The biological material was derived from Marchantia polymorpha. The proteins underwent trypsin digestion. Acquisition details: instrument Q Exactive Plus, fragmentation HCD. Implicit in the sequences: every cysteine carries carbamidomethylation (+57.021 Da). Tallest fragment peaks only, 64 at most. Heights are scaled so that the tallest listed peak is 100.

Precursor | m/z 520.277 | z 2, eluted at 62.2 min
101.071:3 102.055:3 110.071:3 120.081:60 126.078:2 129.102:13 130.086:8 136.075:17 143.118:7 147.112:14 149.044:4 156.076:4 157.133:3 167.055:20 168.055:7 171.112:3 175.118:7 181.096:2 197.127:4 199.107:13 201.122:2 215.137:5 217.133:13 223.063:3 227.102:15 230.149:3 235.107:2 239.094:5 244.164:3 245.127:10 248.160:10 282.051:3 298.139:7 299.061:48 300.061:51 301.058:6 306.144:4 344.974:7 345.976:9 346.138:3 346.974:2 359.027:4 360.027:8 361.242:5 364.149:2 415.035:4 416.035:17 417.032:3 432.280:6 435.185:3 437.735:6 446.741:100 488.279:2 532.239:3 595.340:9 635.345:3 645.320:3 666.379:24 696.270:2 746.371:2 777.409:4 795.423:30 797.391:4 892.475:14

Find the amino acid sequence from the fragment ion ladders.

The 2+ precursor at m/z 520.277 corresponds to a neutral mass of 1038.539 Da.

y series, read from the C-terminus, beginning at water plus a proton (19.018):
y1 147.112: +128.094 = K
y2 248.160: +101.048 = T
y3 361.242: +113.082 = L/I
y4 432.280: +71.038 = A
y5 595.340: +163.060 = Y
y6 666.379: +71.039 = A
y7 795.423: +129.044 = E
y8 892.475: +97.052 = P
Whole peptide (MH+) minus the last y ion: 147.07 = F

Calculated mass 1038.539 Da; matched peptide FPEAYALTK. These steps cannot tell L from I.

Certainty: high
Annotated peaks: 102.055 [immonium E], 120.081 [immonium F], 129.102 [y1-H2O], 130.086 [y1-NH3], 136.075 [immonium Y], 147.112 [y1], 197.127 [int(LT-H2O)], 199.107 [int(PE-CO)], 215.137 [int(LT)], 217.133 [a2], 227.102 [int(PE)], 230.149 [y2-H2O], 235.107 [int(AY)], 245.127 [b2], 248.160 [y2], 298.139 [int(PEA)], 306.144 [int(AYA)], 346.138 [int(EAY-H2O)], 361.242 [y3], 364.149 [int(EAY)], 432.280 [y4], 435.185 [int(EAYA)], 437.735 [y8-H2O²⁺], 446.741 [y8²⁺], 532.239 [int(PEAYA)], 595.340 [y5], 645.320 [int(PEAYAL)], 666.379 [y6], 777.409 [y7-H2O], 795.423 [y7], 892.475 [y8]